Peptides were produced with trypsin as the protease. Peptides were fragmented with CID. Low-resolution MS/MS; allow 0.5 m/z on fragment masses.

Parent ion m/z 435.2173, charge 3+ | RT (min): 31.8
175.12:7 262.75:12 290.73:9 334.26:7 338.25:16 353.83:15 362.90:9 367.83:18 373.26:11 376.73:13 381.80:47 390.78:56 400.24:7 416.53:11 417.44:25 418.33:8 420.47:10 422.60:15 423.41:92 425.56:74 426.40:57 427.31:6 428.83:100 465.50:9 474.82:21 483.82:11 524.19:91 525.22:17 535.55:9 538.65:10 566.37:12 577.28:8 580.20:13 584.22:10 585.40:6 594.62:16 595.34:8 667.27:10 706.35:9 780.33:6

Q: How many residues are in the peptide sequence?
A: Peptide length = 11 residues.

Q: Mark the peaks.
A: 175.12: y1+, 338.25: y2+, 524.19: y4+, 262.75: y4++, 362.90: y6++, 595.34: y10++, 580.20: b5+, 290.73: b5++, 667.27: b6+, 334.26: b6++, 780.33: b7+, 390.78: b7++, 483.82: b9++, 353.83: y6-H2O++, 381.80: b7-H2O++, 474.82: b9-H2O++, 525.22: y4+ 13C

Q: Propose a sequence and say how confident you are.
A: NHQAESLSVYR (0.99)

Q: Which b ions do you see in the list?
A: b5, b6, b7 and b9.

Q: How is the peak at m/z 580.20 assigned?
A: At m/z 580.20 the ion is b5+, which denotes the first 5 residues (NHQAE), charge 1+.

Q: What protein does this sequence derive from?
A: Phosphatidylinositol 3-kinase regulatory subunit alpha (CGI_10026383, K1QRS6), residues 314 to 324.

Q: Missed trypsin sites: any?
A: No missed cleavages.